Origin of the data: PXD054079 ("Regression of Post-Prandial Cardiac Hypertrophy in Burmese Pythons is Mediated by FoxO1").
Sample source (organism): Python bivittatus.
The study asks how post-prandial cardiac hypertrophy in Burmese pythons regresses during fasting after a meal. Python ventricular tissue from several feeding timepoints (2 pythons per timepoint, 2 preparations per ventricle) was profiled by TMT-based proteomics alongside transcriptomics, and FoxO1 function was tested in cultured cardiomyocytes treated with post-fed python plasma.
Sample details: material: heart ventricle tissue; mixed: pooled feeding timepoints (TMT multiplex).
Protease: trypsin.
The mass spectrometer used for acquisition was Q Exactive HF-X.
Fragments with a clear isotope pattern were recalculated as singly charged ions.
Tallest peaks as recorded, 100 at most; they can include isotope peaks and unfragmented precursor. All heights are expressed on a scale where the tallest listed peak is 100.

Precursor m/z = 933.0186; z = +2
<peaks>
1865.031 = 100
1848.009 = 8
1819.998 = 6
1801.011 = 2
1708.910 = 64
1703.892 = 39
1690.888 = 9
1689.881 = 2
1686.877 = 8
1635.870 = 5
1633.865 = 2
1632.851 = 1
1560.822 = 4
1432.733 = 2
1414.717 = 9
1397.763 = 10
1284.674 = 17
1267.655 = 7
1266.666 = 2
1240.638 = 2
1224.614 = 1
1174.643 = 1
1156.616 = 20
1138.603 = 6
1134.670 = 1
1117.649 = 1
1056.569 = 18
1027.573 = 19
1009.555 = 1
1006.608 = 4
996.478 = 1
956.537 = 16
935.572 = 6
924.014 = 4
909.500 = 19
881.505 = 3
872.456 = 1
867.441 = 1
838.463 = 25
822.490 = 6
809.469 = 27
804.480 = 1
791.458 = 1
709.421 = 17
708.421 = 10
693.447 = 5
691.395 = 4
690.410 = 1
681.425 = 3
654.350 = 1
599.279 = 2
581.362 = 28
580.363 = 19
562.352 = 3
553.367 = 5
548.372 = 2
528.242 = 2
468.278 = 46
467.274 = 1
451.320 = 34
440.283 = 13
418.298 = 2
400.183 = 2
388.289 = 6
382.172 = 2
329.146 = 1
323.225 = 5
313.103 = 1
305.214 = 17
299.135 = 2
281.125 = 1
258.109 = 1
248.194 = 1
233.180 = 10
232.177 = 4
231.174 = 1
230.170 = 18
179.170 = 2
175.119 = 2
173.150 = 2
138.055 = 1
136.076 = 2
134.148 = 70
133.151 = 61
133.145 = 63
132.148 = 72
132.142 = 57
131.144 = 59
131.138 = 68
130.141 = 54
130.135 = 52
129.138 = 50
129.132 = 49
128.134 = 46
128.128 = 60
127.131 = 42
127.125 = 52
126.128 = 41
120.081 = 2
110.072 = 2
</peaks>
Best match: (tmtpro)-YIQEAFTQEK(tmtpro) [secure, 99%]
Error: -0.1 ppm | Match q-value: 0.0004 | Protein match: Probable RNA polymerase II nuclear localization protein SLC7A6OS (SLC7A6OS, A0A9F2NR79) | Residues: 69-78 | Protein's organism: Python bivittatus | Residues the ladder does not order: none
Assignments:
1865.031  p
132.148  reporter
134.148  reporter
131.138  reporter
133.145  reporter
133.151  reporter
128.128  reporter
131.144  reporter
132.142  reporter
130.141  reporter
127.125  reporter
130.135  reporter
129.138  reporter
129.132  reporter
128.134  reporter
468.278  b1
127.131  reporter
126.128  reporter
451.320  y1
581.362  b2
809.469  y4
838.463  b4
1156.616  y7
1027.573  y6
909.500  b5
580.363  y2
1056.569  b6
305.214  cleaved tag
709.421  b3
1284.674  y8
956.537  y5
440.283  a1
1397.763  y9
708.421  y3
1414.717  b9
1267.655  b8-H2O
1138.603  y7-H2O
553.367  a2
924.014  p-H2O 2+
691.395  y3-NH3
881.505  a5
681.425  a3
562.352  y2-H2O
120.081  Imm-F
136.076  Imm-Y
1266.666  y8-H2O
258.109  internal-QE
1009.555  y6-H2O
329.146  internal-QEA
690.410  y3-H2O
791.458  y4-H2O